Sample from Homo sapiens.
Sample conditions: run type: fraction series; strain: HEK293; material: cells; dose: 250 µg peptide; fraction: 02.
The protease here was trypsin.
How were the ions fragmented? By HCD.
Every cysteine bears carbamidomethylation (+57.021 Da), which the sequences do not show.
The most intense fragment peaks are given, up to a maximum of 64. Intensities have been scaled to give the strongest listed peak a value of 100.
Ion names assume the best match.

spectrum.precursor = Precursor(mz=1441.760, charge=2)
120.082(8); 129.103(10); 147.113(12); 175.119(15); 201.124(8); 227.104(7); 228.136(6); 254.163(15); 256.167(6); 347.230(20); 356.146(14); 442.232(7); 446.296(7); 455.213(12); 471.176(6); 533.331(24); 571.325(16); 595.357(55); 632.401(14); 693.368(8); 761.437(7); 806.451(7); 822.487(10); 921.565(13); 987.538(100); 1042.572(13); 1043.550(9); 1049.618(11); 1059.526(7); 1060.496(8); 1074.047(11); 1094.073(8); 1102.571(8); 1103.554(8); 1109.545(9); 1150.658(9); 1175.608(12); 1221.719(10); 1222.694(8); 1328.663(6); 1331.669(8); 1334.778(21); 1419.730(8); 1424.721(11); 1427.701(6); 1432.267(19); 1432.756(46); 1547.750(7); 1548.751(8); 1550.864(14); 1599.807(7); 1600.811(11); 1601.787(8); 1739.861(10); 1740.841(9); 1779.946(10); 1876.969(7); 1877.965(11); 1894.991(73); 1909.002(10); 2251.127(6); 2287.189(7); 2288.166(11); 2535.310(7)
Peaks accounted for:
| m/z | ion |
|---|---|
| 129.103 | y1-H2O |
| 147.113 | y1 |
| 201.124 | int(LS) |
| 227.104 | int(PE) |
| 228.136 | int(QV) |
| 254.163 | b2 |
| 347.230 | y3 |
| 356.146 | int(PEE) |
| 442.232 | int(DQVV) |
| 446.296 | y4 |
| 455.213 | int(PEEV) |
| 471.176 | int(DPEE) |
| 533.331 | y5 |
| 595.357 | b5 |
| 632.401 | y6 |
| 761.437 | y7 |
| 822.487 | b7 |
| 921.565 | b8 |
| 987.538 | y9 |
| 1049.618 | b9 |
| 1102.571 | y10 |
| 1150.658 | b10 |
| 1221.719 | b11 |
| 1331.669 | y12 |
| 1334.778 | b12 |
| 1432.267 | parent-H2O++ |
| 1432.756 | parent-NH3++ |
| 1547.750 | y14 |
| 1548.751 | y14 isotope |
| 1550.864 | b14 |
| 1779.946 | b16 |
| 1876.969 | b17-H2O |
| 1877.965 | b17-NH3 |
| 1894.991 | b17 |
| 2287.189 | y21 |
| 2535.310 | b23 |
Best match: RPLIDQVVQTALSETQDPEEVSVTVK selected as M+1
Estimated probability: 90%
Modified residues: none
Molecular formula: C124H209N33O45
Calculated monoisotopic mass: 2880.5080 Da
Intensity explained: 71%
From protein: Clathrin heavy chain 1 (CLTC, Q00610)
Location: 968-993